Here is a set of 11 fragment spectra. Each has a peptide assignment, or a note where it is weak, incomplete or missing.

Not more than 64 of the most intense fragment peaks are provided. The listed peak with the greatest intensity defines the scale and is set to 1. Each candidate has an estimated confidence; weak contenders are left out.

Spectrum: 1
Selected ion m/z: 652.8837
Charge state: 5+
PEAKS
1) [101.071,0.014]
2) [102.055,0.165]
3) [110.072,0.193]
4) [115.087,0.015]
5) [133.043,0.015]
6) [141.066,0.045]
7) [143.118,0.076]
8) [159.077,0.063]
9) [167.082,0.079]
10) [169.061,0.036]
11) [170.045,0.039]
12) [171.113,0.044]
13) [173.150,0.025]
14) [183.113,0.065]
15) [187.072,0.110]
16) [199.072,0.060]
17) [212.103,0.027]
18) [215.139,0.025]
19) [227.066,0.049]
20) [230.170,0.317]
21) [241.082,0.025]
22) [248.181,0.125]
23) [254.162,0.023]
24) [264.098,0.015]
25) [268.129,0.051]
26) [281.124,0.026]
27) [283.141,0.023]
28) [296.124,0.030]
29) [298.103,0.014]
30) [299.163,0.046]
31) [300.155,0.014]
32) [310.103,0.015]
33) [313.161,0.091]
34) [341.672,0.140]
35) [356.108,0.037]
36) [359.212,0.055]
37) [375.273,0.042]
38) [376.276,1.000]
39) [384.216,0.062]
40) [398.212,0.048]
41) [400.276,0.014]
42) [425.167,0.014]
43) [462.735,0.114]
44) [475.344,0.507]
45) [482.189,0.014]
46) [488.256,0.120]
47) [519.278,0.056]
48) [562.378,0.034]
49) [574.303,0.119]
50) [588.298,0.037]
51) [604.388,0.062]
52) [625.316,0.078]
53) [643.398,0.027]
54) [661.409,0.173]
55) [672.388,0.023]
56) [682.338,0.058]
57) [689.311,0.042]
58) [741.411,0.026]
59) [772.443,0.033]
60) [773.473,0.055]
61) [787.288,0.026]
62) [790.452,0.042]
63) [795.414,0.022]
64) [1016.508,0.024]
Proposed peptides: {"[TMT6plex]-EEHGIELS[Phospho]S[Phospho]PRHS[Phospho]DNPSEEGEVK[TMT6plex]": "40%", "[TMT6plex]-EEHGIELSS[Phospho]PRHS[Phospho]DNPS[Phospho]EEGEVK[TMT6plex]": "30%", "[TMT6plex]-EEHGIELS[Phospho]S[Phospho]PRHSDNPS[Phospho]EEGEVK[TMT6plex]": "20%", "[TMT6plex]-EEHGIELS[Phospho]SPRHS[Phospho]DNPS[Phospho]EEGEVK[TMT6plex]": "10%"}
From protein: Chromodomain-helicase-DNA-binding protein 2 (CHD2, O14647)
Assigned peaks, taking the likeliest candidate: 102.055 (Imm-E); 110.072 (Imm-H); 143.118 (internal-GI-CO); 159.077 (internal-EG-CO); 169.061 (internal-EG-H2O); 171.113 (internal-GI); 187.072 (internal-EG); 212.103 (internal-NP); 230.170 (cleaved tag); 254.162 (internal-PR); 300.155 (internal-GIE); 313.161 (b3++); 341.672 (b4++); 359.212 (b1); 376.276 (y1); 398.212 (b5++); 462.735 (b6++); 475.344 (y2); 488.256 (b2); 519.278 (b7++); 604.388 (y3); 625.316 (b3); 643.398 (y4-H2O); 661.409 (y4); 682.338 (b4); 772.443 (y5-H2O); 787.288 (internal-PRHS[Phospho]DN); 790.452 (y5); 795.414 (b5)

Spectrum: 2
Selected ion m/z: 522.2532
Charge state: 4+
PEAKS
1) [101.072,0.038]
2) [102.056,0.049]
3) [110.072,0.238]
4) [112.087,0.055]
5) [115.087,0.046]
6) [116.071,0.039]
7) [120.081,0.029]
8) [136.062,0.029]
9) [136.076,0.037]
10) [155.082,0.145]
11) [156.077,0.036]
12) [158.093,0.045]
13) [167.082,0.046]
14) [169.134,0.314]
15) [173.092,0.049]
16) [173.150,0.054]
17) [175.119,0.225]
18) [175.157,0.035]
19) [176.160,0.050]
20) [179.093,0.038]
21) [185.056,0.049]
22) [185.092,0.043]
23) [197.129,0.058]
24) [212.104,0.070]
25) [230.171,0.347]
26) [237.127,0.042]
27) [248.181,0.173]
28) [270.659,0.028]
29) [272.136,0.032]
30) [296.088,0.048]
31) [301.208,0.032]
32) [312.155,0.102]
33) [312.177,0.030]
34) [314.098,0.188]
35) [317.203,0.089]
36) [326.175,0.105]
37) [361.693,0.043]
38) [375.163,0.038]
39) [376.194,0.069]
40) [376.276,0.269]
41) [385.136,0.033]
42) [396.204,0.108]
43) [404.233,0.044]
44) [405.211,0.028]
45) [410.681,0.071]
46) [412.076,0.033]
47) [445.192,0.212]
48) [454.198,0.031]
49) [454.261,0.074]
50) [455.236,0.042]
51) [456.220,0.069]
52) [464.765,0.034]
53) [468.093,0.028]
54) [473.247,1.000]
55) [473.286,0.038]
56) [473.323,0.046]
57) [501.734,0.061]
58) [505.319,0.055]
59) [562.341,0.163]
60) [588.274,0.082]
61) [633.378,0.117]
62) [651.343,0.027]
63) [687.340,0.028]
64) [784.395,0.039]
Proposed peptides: {"[TMT6plex]-SHS[Phospho]QASLAGPGPVDPSNR": "98%"}
Chemical formula: C81[13C]4H138N26[15N]O32P
Calculated mass: 2084.9843 Da
Matched intensity: 66%
From protein: Cingulin (CGN, Q9P2M7)
Stretches of unproven order: S3-Q4, L7-G11, S16-N17
Assigned peaks: 101.072 (Imm-Q); 110.072 (Imm-H); 112.087 (Imm-R-NH3); 155.082 (internal-GP); 158.093 (y1-NH3); 167.082 (internal-PS-H2O); 169.134 (internal-PV-CO); 175.119 (y1); 185.092 (internal-PS); 197.129 (internal-PV); 212.104 (internal-GPG); 230.171 (cleaved tag); 237.127 (y4++); 272.136 (y2-NH3); 312.155 (internal-PVD); 317.203 (b1); 326.175 (b4-H3PO4++); 361.693 (b5-H3PO4++); 375.163 (b4++); 376.194 (y3); 405.211 (b6-H3PO4++); 410.681 (b5++); 445.192 (b6-H2O++); 454.198 (b6++); 454.261 (b2); 455.236 (y4-H2O); 456.220 (y4-NH3); 473.247 (y4); 501.734 (b7-H2O++); 588.274 (y5); 651.343 (b4-H3PO4); 687.340 (y6); 784.395 (y7)

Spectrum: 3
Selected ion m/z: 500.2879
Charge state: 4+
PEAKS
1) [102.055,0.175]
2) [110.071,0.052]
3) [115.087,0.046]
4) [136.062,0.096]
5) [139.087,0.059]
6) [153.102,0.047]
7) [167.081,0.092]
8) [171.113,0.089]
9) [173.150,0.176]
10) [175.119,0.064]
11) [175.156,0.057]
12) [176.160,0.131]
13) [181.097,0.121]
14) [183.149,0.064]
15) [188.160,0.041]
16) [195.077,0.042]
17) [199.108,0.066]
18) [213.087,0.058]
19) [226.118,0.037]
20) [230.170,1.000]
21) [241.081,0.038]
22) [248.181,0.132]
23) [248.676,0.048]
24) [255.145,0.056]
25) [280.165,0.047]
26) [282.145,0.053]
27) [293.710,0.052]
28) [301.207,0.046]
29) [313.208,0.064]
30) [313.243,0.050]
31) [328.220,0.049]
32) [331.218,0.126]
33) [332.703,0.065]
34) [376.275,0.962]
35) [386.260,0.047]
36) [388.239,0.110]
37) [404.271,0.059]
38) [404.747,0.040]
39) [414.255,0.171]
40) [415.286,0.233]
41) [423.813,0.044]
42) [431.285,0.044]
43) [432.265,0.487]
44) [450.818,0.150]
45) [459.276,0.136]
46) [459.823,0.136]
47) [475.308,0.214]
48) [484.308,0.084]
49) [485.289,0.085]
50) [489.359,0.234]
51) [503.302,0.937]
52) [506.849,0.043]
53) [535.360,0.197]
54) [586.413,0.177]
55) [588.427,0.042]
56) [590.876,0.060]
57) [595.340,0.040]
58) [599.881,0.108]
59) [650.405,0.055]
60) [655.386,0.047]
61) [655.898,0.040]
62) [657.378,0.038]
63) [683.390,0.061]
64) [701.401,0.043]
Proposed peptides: {"[TMT6plex]-TTAPTEGK[TMT6plex]S[Phospho]PLK[TMT6plex] with an M+1 precursor": "99%"}
Chemical formula: C77[13C]12H153N17[15N]3O28P
Calculated mass: 1996.1214 Da
Matched intensity: 68%
From protein: RNA-binding protein 15 (RBM15, Q96T37)
Stretches of unproven order: P4-T5, E6-S9
Assigned peaks: 102.055 (Imm-E); 171.113 (internal-PT-CO); 181.097 (internal-PT-H2O); 199.108 (internal-PT); 230.170 (cleaved tag); 293.710 (y3++); 328.220 (y4-H3PO4++); 331.218 (b1); 376.275 (y1); 404.271 (a2); 414.255 (b2-H2O); 415.286 (internal-GK[TMT6plex]); 432.265 (b2); 475.308 (a3); 485.289 (b3-H2O); 489.359 (y2); 503.302 (b3); 506.849 (y5-H3PO4++); 535.360 (y6-H3PO4++); 586.413 (y3); 599.881 (y7-H3PO4++); 650.405 (y8-H3PO4++); 657.378 (b9-H3PO4++); 683.390 (b5-H2O); 701.401 (b5)

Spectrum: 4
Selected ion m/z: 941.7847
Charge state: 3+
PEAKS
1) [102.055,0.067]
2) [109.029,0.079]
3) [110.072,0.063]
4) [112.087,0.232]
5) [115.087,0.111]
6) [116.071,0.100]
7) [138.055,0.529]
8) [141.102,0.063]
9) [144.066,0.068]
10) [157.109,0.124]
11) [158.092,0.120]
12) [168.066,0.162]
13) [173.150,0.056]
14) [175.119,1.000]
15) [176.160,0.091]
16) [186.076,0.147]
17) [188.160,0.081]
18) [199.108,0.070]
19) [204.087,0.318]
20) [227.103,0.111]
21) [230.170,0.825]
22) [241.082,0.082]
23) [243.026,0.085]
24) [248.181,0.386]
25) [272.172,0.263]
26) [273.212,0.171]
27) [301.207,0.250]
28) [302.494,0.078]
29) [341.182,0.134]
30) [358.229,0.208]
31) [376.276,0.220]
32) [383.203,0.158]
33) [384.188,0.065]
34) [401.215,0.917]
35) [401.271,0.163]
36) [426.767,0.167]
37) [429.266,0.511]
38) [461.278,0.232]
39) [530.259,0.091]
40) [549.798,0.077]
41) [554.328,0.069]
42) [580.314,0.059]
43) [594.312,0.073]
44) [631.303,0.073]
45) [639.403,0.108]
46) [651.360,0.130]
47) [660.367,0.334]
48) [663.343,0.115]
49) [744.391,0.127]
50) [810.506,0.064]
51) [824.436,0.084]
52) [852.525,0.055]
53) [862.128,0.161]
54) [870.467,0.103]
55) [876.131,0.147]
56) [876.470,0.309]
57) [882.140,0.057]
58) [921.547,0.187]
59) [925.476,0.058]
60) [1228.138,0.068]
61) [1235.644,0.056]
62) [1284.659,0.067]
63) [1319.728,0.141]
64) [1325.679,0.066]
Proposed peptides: no peptide assigned

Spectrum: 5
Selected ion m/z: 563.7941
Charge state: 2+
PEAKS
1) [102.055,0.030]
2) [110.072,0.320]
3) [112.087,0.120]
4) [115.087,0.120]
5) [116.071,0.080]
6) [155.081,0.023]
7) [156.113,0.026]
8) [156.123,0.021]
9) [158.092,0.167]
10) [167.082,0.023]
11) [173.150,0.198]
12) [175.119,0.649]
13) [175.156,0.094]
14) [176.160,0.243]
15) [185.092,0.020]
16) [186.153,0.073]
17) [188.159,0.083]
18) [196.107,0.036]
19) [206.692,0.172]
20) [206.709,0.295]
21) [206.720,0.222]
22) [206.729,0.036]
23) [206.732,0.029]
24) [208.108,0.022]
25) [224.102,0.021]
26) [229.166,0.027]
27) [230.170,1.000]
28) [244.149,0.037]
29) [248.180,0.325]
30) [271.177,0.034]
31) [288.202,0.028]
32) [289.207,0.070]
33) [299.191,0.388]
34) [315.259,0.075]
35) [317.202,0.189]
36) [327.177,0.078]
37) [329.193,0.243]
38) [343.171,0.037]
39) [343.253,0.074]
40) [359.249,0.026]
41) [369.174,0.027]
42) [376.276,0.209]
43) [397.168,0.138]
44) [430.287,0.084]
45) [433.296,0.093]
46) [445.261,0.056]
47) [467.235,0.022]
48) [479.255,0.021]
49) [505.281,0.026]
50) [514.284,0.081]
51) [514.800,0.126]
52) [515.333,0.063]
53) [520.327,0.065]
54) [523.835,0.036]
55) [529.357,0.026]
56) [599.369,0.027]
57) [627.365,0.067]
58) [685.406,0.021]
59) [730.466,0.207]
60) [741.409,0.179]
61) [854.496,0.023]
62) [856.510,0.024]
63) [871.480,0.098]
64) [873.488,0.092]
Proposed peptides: {"[TMT6plex]-SQS[Phospho]LNIR": "95%"}
Chemical formula: C41[13C]4H81N13[15N]O17P
Calculated mass: 1125.5746 Da
Matched intensity: 38%
From protein: Phosphatidylinositol 4-phosphate 3-kinase C2 domain-containing subunit alpha (PIK3C2A, O00443)
Stretches of unproven order: L4-N5
Assigned peaks: 112.087 (Imm-R-NH3); 158.092 (y1-NH3); 175.119 (y1); 230.170 (cleaved tag); 271.177 (y2-NH3); 288.202 (y2); 289.207 (a1); 317.202 (b1); 445.261 (b2); 514.284 (b3-H3PO4); 514.800 (parent-H3PO4++); 515.333 (y4); 627.365 (b4-H3PO4); 741.409 (b5-H3PO4); 854.496 (b6-H3PO4)

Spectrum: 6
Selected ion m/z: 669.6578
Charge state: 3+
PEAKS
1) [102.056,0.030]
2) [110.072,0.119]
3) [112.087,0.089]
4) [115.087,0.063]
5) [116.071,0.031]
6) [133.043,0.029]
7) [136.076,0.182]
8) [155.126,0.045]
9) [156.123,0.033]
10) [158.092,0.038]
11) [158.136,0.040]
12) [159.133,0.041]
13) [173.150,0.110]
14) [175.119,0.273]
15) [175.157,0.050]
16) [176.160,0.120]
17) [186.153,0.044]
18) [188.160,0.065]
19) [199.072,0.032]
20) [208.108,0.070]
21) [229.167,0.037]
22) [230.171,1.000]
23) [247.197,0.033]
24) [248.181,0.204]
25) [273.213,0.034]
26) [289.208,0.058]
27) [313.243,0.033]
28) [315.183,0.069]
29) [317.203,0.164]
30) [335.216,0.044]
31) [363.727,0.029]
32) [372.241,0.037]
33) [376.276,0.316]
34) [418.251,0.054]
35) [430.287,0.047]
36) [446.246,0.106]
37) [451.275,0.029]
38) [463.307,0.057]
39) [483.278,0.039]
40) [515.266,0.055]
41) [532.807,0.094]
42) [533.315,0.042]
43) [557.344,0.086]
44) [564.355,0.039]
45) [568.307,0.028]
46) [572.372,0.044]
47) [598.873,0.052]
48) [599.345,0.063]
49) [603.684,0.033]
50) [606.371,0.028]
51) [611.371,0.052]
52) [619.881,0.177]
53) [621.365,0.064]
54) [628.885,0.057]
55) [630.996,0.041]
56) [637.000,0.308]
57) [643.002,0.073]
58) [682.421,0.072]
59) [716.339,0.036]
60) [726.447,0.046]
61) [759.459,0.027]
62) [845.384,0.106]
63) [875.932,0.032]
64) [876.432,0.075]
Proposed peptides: {"[TMT6plex]-SES[Phospho]GGSEYGTGPGRK[TMT6plex]": "65%", "[TMT6plex]-SESGGS[Phospho]EYGTGPGRK[TMT6plex]": "30%"}
From protein: Chromodomain-helicase-DNA-binding protein 3 (CHD3, Q12873)
Assigned peaks, taking the likeliest candidate: 102.056 (Imm-E); 112.087 (Imm-R-NH3); 136.076 (Imm-Y); 230.171 (cleaved tag); 289.208 (a1); 317.203 (b1); 335.216 (y4-NH3++); 363.727 (y5-NH3++); 372.241 (y5++); 376.276 (y1); 418.251 (a2); 446.246 (b2); 451.275 (y7++); 515.266 (b3-H3PO4); 532.807 (y8++); 533.315 (y8++ isotope); 572.372 (y3-NH3); 637.000 (parent-H3PO4+++); 716.339 (b6-H3PO4); 726.447 (y5-NH3); 845.384 (b7-H3PO4)

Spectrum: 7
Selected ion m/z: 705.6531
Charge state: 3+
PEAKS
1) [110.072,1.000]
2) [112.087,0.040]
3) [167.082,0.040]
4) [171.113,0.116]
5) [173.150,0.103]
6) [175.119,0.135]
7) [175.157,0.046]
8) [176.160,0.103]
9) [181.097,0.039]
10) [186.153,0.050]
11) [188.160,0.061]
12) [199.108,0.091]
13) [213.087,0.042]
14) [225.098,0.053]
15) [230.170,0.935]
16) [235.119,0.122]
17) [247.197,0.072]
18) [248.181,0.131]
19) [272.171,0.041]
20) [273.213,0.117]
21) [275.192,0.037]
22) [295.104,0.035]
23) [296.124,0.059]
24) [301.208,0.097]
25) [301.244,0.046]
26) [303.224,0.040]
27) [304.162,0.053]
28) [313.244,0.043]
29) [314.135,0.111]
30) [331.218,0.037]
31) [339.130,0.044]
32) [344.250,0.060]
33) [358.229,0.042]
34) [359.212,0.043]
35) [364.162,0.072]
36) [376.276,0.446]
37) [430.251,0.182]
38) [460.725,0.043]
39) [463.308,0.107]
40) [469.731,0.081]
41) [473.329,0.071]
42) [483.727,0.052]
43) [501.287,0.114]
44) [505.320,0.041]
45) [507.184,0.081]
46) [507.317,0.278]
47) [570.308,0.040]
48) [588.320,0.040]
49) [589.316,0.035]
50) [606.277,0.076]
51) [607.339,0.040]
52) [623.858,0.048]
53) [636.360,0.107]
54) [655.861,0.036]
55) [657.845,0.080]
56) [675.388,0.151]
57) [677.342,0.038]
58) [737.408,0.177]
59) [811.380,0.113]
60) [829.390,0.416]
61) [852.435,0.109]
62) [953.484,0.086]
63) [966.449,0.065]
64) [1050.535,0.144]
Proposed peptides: {"[TMT6plex]-AEASS[Phospho]GDHPTDTEMK[TMT6plex] with an M+1 precursor": "80%", "[TMT6plex]-AEAS[Phospho]SGDHPTDTEMK[TMT6plex] with an M+1 precursor": "20%"}
From protein: Peptidyl-prolyl cis-trans isomerase FKBP4 (FKBP4, Q02790)
Assigned peaks, taking the likeliest candidate: 110.072 (Imm-H); 171.113 (internal-PT-CO); 181.097 (internal-PT-H2O); 199.108 (internal-PT); 230.170 (cleaved tag); 235.119 (internal-HP); 273.213 (a1); 296.124 (internal-PTD-H2O); 301.208 (b1); 314.135 (internal-PTD); 376.276 (y1); 430.251 (b2); 483.727 (b8-H3PO4++); 501.287 (b3); 507.317 (y2); 570.308 (b4-H2O); 588.320 (b4); 589.316 (b4 isotope); 636.360 (y3); 737.408 (y4); 829.390 (b7-H3PO4); 852.435 (y5); 953.484 (y6); 966.449 (b8-H3PO4); 1050.535 (y7)

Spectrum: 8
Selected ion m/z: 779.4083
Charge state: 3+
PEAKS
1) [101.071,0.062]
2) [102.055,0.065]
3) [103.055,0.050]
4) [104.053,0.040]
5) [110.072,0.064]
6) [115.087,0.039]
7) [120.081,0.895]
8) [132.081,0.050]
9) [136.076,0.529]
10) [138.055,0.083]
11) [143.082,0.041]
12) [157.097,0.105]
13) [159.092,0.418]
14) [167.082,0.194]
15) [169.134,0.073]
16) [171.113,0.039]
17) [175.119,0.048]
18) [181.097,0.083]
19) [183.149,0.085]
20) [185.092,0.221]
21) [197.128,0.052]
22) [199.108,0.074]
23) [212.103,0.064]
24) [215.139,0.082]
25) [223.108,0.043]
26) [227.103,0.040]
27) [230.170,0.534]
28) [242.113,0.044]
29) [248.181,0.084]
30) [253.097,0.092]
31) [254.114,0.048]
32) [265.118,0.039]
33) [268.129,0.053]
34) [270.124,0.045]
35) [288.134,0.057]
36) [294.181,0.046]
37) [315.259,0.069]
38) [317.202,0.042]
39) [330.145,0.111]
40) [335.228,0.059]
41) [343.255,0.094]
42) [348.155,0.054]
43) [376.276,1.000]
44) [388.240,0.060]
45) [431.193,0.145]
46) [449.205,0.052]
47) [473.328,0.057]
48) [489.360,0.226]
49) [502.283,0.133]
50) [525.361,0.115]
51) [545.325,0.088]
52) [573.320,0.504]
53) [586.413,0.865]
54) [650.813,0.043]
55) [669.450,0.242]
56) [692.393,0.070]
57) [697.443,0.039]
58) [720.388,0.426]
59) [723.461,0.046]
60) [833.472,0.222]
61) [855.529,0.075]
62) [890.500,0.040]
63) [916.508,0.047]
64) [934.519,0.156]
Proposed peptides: unidentified

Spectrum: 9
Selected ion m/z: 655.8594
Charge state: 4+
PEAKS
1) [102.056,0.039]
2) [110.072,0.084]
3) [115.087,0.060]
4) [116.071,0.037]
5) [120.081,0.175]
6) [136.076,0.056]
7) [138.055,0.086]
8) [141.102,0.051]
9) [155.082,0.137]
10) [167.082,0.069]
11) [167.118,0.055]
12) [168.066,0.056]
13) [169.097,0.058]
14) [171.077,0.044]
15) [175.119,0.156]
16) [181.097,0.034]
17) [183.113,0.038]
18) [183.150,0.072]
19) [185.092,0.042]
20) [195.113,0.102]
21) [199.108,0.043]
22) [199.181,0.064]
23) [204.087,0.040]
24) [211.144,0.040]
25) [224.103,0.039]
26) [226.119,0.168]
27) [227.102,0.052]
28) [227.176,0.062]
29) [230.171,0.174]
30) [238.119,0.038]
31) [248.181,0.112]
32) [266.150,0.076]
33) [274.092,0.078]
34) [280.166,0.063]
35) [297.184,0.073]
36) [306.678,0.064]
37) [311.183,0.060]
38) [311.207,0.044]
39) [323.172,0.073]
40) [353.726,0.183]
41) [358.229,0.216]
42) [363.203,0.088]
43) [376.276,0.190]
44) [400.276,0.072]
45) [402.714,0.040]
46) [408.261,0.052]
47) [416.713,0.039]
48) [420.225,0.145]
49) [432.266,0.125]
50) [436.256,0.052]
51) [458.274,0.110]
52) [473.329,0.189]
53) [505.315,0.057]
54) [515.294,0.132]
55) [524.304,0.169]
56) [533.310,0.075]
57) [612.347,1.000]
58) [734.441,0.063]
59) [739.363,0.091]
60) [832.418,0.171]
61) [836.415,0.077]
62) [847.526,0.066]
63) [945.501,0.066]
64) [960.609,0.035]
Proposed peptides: no peptide assigned

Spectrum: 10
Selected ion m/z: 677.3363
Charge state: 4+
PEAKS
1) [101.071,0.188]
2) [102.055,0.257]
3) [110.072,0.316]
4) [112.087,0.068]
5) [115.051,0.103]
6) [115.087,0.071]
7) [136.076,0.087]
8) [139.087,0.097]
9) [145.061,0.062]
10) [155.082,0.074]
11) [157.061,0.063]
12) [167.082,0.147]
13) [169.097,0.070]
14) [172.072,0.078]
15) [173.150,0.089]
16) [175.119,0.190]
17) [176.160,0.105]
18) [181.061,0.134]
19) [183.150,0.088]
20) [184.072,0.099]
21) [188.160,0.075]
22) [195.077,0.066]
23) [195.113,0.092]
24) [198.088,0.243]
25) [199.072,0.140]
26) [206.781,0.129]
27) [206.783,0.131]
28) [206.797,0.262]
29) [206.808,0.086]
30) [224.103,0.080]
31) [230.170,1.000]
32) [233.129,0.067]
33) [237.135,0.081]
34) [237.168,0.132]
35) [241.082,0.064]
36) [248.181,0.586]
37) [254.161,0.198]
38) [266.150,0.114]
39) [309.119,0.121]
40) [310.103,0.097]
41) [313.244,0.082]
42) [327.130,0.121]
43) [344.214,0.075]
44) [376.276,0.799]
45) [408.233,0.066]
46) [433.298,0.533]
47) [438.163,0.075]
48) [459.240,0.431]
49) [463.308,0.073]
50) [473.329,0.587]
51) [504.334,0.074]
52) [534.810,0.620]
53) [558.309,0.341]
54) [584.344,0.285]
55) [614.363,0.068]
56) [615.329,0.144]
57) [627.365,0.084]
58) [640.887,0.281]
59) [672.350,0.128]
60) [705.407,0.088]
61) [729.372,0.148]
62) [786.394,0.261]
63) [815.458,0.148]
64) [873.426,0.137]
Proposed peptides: {"[TMT6plex]-NDVGGGGSES[Phospho]QELVPRPGGNNK[TMT6plex]": "90%", "[TMT6plex]-NDVGGGGS[Phospho]ESQELVPRPGGNNK[TMT6plex]": "10%"}
Chemical formula: C103[13C]8H183N32[15N]2O42P
Calculated mass: 2705.3176 Da
Matched intensity: 47%
From protein: Smad nuclear-interacting protein 1 (SNIP1, Q8TAD8)
Stretches of unproven order: E9-Q11, P15-R16, P17-N21
Assigned peaks, taking the likeliest candidate: 101.071 (Imm-Q); 102.055 (Imm-E); 112.087 (Imm-R-NH3); 172.072 (internal-GGG); 230.170 (cleaved tag); 344.214 (b1); 376.276 (y1); 408.233 (y6++); 459.240 (b2); 534.810 (y8++); 558.309 (b3); 584.344 (y9++); 615.329 (b4); 640.887 (y10++); 672.350 (b5); 705.407 (y11++); 729.372 (b6); 786.394 (b7); 815.458 (y6); 873.426 (b8)

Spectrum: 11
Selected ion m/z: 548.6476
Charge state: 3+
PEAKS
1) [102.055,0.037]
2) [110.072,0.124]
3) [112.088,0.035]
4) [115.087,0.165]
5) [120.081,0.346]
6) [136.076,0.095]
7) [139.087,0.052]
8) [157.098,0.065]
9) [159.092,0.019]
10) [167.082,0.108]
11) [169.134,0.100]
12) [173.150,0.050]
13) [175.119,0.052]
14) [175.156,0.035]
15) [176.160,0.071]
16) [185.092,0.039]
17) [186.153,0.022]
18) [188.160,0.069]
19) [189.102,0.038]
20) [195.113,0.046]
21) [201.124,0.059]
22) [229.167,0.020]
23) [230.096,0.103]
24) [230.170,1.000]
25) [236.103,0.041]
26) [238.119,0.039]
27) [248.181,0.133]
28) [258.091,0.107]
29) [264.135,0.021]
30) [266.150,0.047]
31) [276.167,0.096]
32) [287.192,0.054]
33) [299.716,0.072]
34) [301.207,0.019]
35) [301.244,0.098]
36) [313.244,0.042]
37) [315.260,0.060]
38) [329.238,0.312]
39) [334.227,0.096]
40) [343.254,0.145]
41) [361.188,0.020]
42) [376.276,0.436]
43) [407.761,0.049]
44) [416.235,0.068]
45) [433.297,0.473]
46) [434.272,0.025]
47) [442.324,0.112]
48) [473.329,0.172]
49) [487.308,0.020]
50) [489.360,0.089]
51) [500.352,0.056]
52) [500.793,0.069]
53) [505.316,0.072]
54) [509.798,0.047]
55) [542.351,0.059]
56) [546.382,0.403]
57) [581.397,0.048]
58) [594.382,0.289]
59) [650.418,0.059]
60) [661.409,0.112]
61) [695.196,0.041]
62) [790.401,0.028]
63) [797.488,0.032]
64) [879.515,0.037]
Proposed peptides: {"[TMT6plex]-IVRS[Phospho]FADIGK[TMT6plex]": "50%", "[TMT6plex]-LVRS[Phospho]FADIGK[TMT6plex]": "50%"}
Assigned peaks, taking the likeliest candidate: 112.088 (Imm-R-NH3); 120.081 (Imm-F); 230.170 (cleaved tag); 299.716 (b3++); 315.260 (a1); 334.227 (b4-H3PO4++); 343.254 (b1); 376.276 (y1); 407.761 (b5-H3PO4++); 433.297 (y2); 442.324 (b2); 500.793 (b7-H3PO4++); 546.382 (y3); 581.397 (b3-NH3); 661.409 (y4); 879.515 (y6)

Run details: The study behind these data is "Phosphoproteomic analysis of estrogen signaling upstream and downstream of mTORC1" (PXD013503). Species sampled: Homo sapiens. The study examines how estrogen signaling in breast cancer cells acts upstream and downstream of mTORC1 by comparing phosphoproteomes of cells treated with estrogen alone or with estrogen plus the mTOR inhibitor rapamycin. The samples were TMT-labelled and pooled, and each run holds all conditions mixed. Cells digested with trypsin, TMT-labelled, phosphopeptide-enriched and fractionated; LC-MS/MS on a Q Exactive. The mass spectrometer was Q Exactive.